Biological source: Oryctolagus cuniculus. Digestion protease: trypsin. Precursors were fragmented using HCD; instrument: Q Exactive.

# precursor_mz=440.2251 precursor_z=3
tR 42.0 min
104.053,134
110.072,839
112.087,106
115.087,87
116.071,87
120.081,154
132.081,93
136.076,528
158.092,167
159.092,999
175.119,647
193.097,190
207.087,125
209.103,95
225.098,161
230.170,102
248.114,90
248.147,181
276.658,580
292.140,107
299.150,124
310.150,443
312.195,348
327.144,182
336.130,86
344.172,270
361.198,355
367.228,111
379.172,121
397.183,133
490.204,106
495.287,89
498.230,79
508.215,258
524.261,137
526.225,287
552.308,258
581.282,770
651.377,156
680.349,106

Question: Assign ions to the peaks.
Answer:
110.072 imm(H)
112.087 imm(R-NH3)
136.076 imm(Y)
158.092 y1-NH3
159.092 imm(W)
175.119 y1
207.087 int HS-H2O
209.103 int AH
225.098 int HS
292.140 b3-H2O
310.150 b3
344.172 y2-NH3
361.198 y2
379.172 b4-H2O
397.183 b4
498.230 a5
508.215 b5-H2O
524.261 y3
526.225 b5
581.282 y4
680.349 y5

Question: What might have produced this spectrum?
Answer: TAHSELVGYWR - very high

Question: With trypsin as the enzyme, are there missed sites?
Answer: Zero.